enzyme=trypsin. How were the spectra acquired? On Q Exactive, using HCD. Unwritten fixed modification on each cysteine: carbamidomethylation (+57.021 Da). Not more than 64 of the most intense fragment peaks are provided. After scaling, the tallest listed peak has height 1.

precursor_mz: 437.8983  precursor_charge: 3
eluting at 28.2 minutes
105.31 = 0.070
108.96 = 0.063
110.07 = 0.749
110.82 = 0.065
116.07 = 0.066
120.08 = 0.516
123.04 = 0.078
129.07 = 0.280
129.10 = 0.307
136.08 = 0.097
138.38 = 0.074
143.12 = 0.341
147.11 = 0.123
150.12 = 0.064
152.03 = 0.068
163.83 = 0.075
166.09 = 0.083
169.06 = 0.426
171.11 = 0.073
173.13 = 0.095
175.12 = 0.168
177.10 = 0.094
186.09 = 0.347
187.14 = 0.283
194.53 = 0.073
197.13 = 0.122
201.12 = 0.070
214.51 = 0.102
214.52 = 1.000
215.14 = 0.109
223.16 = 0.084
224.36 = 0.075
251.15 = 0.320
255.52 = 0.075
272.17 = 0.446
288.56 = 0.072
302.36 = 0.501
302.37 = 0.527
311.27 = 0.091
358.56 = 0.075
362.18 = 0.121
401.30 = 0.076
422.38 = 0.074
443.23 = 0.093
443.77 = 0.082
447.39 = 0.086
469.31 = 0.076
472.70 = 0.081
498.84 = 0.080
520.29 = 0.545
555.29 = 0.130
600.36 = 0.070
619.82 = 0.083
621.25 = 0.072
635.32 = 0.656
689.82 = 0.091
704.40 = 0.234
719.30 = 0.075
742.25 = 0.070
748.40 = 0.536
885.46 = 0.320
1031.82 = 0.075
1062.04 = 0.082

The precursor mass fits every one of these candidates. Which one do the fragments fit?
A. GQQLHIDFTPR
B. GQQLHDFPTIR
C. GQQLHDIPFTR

Option A. Matched ions (b and y): 8 for A, 5 for B and 6 for C.

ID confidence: near certain, 99%
Fragment assignments: Imm-H = 110.07 | Imm-F = 120.08 | b2-NH3+ = 169.06 | y1+ = 175.12 | b2+ = 186.09 | internal LH-CO = 223.16 | internal LH = 251.15 | y2+ = 272.17 | y7++ = 443.23 | y4+ = 520.29 | y9-NH3++ = 555.29 | y5+ = 635.32 | y6+ = 748.40 | y7+ = 885.46